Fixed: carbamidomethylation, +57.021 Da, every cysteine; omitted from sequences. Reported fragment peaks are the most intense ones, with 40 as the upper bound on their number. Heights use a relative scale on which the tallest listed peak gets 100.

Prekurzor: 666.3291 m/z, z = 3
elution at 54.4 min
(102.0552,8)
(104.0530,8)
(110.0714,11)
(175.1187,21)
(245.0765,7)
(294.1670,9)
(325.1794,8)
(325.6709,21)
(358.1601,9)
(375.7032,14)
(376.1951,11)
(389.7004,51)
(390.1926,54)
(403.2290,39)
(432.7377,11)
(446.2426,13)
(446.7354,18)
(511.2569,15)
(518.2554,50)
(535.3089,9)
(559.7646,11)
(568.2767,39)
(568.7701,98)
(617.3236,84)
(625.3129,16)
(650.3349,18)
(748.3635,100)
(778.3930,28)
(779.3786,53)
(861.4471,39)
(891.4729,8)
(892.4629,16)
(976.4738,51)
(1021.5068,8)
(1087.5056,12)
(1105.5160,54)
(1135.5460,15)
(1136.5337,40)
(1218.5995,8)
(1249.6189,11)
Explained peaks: 175.12 -> y1+ +R; 403.23 -> y3+ +VE; 518.26 -> y4+ +D; 617.32 -> y5+ +V; 748.36 -> y6+ +M; 861.45 -> y7+ +L; 976.47 -> y8+ +D; 1105.52 -> y9+ +E; 1218.60 -> y10+ +I; 294.17 -> b2+ +HR; 535.31 -> b4+ +LQ; 650.33 -> b5+ +N(+0.98); 325.67 -> b5++; 779.38 -> b6+ +E; 390.19 -> b6++; 892.46 -> b7+ +I; 446.74 -> b7++; 1021.51 -> b8+ +E; 511.26 -> b8++; 1136.53 -> b9+ +D; 568.77 -> b9++; 1249.62 -> b10+ +L; 625.31 -> b10++; 1087.51 -> y9-H2O+; 559.76 -> b9-H2O++; 245.08 -> internal N(+0.98)E; 358.16 -> internal N(+0.98)EI; 102.06 -> imm. E; 104.05 -> imm. M; 110.07 -> imm. H
Best candidate: HRLQN(+0.98)EIEDLMVDVER (90%); alternatively HRLQ(+0.98)NEIEDLMVDVER (10%)
Mods: deamidation on N5 | Molecular formula: C83H137N25O30S | Theoretical neutral mass: 1995.9684 Da | Bond coverage: 12 of 15 | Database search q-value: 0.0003 | Observed mass: 1995.965 Da | Order not fixed by the main ion series: H1-R2, L3-Q4, V14-E15

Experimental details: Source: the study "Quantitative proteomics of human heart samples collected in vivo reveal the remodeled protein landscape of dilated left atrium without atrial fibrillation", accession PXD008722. The sample analysed here came from Homo sapiens. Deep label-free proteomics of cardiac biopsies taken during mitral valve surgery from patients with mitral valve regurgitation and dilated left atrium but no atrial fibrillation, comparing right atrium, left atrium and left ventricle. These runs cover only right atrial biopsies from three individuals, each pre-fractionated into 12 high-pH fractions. Recorded for this sample: material: right atrium biopsy; clinical group: mitral valve regurgitation; fraction: 2. Protease used: trypsin. Instrument = Q Exactive; fragmentation = HCD.